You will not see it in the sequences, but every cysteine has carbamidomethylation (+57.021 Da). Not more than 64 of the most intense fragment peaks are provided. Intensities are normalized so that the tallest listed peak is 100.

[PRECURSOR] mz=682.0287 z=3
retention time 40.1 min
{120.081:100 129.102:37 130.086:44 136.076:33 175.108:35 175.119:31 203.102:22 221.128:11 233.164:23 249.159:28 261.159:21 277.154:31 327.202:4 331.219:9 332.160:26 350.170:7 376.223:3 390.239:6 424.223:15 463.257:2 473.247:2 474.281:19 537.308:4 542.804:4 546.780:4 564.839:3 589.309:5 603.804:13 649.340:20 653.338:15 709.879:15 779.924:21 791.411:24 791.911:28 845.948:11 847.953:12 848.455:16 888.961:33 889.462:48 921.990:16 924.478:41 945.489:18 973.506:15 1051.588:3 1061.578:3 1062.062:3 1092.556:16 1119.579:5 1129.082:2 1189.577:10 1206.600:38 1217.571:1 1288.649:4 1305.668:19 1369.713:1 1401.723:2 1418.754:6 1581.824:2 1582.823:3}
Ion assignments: 175.119 y1, 474.281 y3, 589.309 y4, 945.489 y7, 473.247 y7²⁺, 1092.556 y8, 546.780 y8²⁺, 1206.600 y9, 603.804 y9²⁺, 1305.668 y10, 653.338 y10²⁺, 1418.754 y11, 709.879 y11²⁺, 1581.824 y12, 791.411 y12²⁺, 847.953 y13²⁺, 203.102 b2, 350.170 b3, 463.257 b4, 1189.577 y9-NH3, 1288.649 y10-NH3, 1401.723 y11-NH3, 332.160 b3-H2O, 175.108 a2, 233.164 internal FL-CO, 249.159 internal LY-CO, 261.159 internal FL, 277.154 internal LY, 327.202 internal LVN, 376.223 internal YLV, 390.239 internal LYL, 424.223 internal FLY, 537.308 internal FLYL, 120.081 imm. F, 136.076 imm. Y, 791.911 y12²⁺ 13C, 848.455 y13²⁺ 13C, 1582.823 y12 13C
Suggested sequence: TTFLYLVNFNKNDWIR (high, 99%)
Formula: C97H142N24O25
Calculated monoisotopic mass: 2043.0578 Da
Mass error: +3.2 ppm
Backbone bonds with an ion: 11 of 15
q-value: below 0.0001
Precursor neutral mass: 2043.064 Da
Order not fixed by the main ion series: N10-N12, W14-I15

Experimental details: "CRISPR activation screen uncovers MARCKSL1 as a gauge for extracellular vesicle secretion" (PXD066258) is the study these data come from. The biological material was derived from Homo sapiens. Peptides were generated by digestion with trypsin. The data were collected using HCD fragmentation.